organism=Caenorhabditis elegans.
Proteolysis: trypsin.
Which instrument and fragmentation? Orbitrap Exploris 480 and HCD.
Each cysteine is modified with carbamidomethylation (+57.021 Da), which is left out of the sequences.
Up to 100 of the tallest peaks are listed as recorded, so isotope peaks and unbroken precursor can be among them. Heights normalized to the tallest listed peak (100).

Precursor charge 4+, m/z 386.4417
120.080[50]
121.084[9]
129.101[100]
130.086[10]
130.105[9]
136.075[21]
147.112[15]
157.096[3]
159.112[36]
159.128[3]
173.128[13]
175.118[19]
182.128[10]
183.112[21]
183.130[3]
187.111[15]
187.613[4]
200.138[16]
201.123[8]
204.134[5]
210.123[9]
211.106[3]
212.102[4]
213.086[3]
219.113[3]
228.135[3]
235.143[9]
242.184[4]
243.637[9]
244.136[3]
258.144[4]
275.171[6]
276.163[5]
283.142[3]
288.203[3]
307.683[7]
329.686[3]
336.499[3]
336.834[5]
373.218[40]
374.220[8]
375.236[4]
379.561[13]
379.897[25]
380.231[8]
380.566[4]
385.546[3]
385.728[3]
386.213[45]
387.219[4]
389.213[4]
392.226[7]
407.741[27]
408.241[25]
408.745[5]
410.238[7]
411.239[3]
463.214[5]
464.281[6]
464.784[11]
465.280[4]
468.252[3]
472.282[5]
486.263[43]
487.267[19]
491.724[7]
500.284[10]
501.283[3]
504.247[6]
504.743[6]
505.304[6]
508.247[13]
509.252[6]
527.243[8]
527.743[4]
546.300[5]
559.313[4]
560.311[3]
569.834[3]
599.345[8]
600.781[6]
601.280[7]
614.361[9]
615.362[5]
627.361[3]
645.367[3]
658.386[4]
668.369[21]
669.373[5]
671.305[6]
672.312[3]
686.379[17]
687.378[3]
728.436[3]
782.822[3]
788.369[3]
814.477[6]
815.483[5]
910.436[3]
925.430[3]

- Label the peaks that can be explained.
  147.112 y1 +K, 788.369 y6, 925.430 y7 +H, 463.214 y7(2+), 491.724 y8(2+) +G, 527.243 y9(2+) +A, 600.781 y10(2+) +F, 187.111 b2 +SV, 129.101 y1-H2O, 130.086 y1-NH3, 258.144 y2-H2O, 159.112 a2, 120.080 immonium F, 121.084 immonium F iso1, 130.105 y1-H2O iso1, 527.743 y9(2+) iso1, 601.280 y10(2+) iso1

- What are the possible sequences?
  {"SVGVFAGHNHNFEK": "high, 99%"}

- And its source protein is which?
  U5 small nuclear ribonucleoprotein 40 kDa protein (snrp-40.1, Q19211), residues 245 to 258.

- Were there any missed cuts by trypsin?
  Count: 0.

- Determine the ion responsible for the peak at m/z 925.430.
  The ion observed at m/z 925.430 is y7. It represents the last 7 residues (HNHNFEK), charge 1+.